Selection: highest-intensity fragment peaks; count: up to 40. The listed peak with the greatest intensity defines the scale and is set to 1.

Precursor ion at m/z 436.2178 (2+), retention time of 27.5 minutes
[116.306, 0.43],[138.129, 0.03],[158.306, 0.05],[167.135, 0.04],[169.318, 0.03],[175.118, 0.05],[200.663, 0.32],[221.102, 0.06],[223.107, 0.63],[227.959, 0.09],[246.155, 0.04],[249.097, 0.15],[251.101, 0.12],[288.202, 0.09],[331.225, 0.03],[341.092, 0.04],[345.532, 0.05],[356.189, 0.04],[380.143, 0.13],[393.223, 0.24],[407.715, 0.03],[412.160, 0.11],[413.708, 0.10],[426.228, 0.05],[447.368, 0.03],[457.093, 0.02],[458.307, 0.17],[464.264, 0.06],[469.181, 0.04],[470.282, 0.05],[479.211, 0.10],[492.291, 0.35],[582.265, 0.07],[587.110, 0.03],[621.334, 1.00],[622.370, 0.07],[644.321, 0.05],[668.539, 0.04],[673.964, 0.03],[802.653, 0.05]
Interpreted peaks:
y1: 175.118
a2: 223.107
y2: 246.155
b2: 251.101
b3: 380.143
y3: 393.223
b4: 479.211
y4: 492.291
y5: 621.334
Best candidate: SYEVFAR
ID confidence: high, 98%
PTMs: none
Chemical formula: C40H58N10O12
Mass error: -2.9 ppm
Share of listed intensity explained: 52%
Residues whose order the peaks leave open: S1-Y2

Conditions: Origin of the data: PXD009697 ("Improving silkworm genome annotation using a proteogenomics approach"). Source species: Bombyx mori. The protein sample was treated with trypsin for digestion. The spectra were recorded on LTQ Orbitrap.